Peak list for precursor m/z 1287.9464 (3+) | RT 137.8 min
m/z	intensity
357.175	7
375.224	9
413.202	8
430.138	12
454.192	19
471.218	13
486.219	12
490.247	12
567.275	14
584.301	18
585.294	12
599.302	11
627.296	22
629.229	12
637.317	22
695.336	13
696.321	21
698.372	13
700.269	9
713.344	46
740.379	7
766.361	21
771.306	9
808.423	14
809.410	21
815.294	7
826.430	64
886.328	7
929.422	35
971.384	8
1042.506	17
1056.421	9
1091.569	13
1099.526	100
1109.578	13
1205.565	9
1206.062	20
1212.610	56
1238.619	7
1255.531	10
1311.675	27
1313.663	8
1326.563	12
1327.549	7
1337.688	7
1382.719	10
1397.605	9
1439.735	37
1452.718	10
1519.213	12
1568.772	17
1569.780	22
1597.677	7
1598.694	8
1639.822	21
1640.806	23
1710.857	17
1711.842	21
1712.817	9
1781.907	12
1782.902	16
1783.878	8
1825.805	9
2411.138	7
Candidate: QVQDLELPSVEVDPC(cam)GDAQAAAEGAVLGLYEFDDLK
Confidence: 0.99
Also possible: none close
PTMs: carbamidomethylation on C15 | Error: -3.3 ppm | Intensity explained: 78% | Observed mass: 3860.817 Da
Identified fragments: 375.224: y(3) | 490.247: y(4) | 637.317: y(5) | 766.361: y(6) | 929.422: y(7) | 1042.506: y(8) | 1099.526: y(9) | 1212.610: y(10) | 1311.675: y(11) | 1382.719: y(12) | 1439.735: y(13) | 1568.772: y(14) | 1639.822: y(15) | 1710.857: y(16) | 1781.907: y(17) | 1205.565: y(23)++ | 471.218: b(4) | 584.301: b(5) | 713.344: b(6) | 826.430: b(7) | 1109.578: b(10) | 1238.619: b(11) | 1337.688: b(12) | 1452.718: b(13) | 454.192: b(4)-NH3 | 567.275: b(5)-NH3 | 695.336: b(6)-H2O | 696.321: b(6)-NH3 | 808.423: b(7)-H2O | 809.410: b(7)-NH3 | 1091.569: b(10)-H2O | 357.175: internal-QDL | 413.202: internal-PSVE | 430.138: internal-DPC(cam)G | 486.219: internal-QDLE | 627.296: internal-PSVEVD | 629.229: internal-PC(cam)GDAQ | 1206.062: y(23)++ isotope | 1569.780: y(14) isotope | 1782.902: y(17) isotope

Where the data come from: Organism: Cricetulus griseus. Conditions of this sample: strain: CHO-K1 (monoclonal antibody producing); material: cells; medium: SFM-II; treatment: temperature shift to 31 °C. The sample was digested using trypsin. Mass spectrometer: Orbitrap Eclipse. Fragmentation method: HCD.